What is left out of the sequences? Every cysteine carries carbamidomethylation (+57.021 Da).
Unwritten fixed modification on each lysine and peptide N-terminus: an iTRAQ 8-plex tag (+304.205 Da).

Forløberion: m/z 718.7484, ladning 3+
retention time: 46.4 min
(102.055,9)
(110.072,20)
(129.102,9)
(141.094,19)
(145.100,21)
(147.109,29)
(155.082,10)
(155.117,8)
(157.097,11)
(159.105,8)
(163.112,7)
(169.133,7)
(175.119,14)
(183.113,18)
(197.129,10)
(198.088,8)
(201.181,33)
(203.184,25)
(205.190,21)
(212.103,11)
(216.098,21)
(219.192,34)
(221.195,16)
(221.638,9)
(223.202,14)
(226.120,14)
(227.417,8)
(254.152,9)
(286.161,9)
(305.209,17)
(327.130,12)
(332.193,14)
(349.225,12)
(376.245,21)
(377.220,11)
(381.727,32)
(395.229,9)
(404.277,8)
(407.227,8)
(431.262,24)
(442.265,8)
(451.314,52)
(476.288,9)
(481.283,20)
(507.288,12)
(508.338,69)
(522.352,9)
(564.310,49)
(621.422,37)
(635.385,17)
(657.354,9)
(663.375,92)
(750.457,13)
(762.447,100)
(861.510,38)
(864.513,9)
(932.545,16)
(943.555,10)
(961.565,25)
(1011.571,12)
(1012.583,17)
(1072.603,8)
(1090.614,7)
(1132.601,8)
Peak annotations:
451.314 → y1
508.338 → y2
621.422 → y3
750.457 → y4
376.245 → b1
507.288 → b2
564.310 → b3
663.375 → b4
762.447 → b5
861.510 → b6
932.545 → b7
1090.614 → b9
1072.603 → b9-H2O
129.102 → internal-GV-CO
157.097 → internal-GV
216.098 → internal-NT
102.055 → immonium E
305.209 → intact tag
Plausible peptides: {"AMGVVVATGVNTEIGK": "99%"}
Modified residues: only the fixed ones | Calculated mass: 2153.2339 Da | Backbone bonds with an ion: 12 of 15 | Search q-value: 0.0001 | Observed mass: 2153.223 Da | Order not shown by the fragments: T8-G9, V10-T12

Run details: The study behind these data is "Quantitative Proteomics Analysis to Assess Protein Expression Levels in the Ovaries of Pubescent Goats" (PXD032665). Taxonomy: Capra hircus. Sample details: strain: Anhui white goat; material: ovary; itraq mix: prepubertal and pubertal ovaries. Proteins were digested with trypsin. Spectra from Q Exactive HF.